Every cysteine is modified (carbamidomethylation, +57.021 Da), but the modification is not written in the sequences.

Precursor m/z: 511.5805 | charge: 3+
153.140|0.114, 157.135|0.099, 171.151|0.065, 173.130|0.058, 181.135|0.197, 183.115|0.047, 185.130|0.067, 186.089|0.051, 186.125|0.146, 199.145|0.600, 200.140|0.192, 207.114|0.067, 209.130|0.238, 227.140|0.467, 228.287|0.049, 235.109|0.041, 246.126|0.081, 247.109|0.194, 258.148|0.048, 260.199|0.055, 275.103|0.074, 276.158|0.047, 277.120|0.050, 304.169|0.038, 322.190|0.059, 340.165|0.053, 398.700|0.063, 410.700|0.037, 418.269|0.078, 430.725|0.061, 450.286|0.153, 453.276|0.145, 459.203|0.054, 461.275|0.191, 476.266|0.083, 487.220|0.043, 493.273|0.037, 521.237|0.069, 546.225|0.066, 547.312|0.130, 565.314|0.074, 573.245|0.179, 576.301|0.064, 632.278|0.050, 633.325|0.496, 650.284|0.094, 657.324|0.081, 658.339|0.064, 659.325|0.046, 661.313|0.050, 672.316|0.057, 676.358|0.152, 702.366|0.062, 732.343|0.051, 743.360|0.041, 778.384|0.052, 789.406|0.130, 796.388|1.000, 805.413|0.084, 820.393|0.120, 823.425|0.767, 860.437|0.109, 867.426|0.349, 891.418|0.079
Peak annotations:
247.109: a2
275.103: b2
430.725: y7++
450.286: y3
565.314: y4
702.366: y5
789.406: y6
860.437: y7
Likeliest peptide: (-17.03)-QYGQNVASHDFRK
Reliability: 90%
Molecular formula: C67H97N21O21; Calculated mass: 1531.7168 Da; Backbone bonds with an ion: 6 of 12; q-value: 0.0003; Organism: Bombyx mori; Order taken from the database: Q1-Y2, G3-V6, F11-K13

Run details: organism=Bombyx mori. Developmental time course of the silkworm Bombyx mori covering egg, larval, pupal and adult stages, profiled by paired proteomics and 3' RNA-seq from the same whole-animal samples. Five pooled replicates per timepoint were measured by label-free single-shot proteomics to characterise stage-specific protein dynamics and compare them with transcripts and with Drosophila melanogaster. Enzyme used for proteolysis: trypsin. Fragmentation was carried out by HCD, with Orbitrap Exploris 480 as the instrument.